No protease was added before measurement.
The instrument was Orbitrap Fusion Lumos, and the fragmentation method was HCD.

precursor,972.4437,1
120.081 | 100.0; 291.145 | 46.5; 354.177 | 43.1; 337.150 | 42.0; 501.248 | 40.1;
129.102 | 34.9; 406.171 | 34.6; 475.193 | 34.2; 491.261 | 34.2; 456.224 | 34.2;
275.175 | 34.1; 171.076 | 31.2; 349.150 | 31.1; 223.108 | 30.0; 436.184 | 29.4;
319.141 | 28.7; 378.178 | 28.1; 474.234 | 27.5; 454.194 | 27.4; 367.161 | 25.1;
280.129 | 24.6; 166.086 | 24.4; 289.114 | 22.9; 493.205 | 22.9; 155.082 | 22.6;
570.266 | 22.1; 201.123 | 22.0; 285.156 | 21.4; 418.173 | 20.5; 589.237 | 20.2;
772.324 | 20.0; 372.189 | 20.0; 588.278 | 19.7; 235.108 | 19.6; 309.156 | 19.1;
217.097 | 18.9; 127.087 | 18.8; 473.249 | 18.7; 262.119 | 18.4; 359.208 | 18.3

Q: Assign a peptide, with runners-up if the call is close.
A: SLGGGFSSGGF
P(correct): 0.99

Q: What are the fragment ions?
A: 120.081 [immonium F], 354.177 [b5-H2O], 501.248 [b6-H2O], 349.150 [y4-H2O], 223.108 [y2], 436.184 [y5-H2O], 319.141 [int(GGGF)], 454.194 [y5], 367.161 [y4], 280.129 [y3], 166.086 [y1], 289.114 [int(SSGG)], 201.123 [b2], 285.156 [int(LGGG)], 772.324 [y9], 372.189 [b5], 588.278 [b7-H2O], 262.119 [y3-H2O]

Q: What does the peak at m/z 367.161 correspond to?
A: m/z 367.161 is y4: the last 4 residues (SGGF), charge 1+.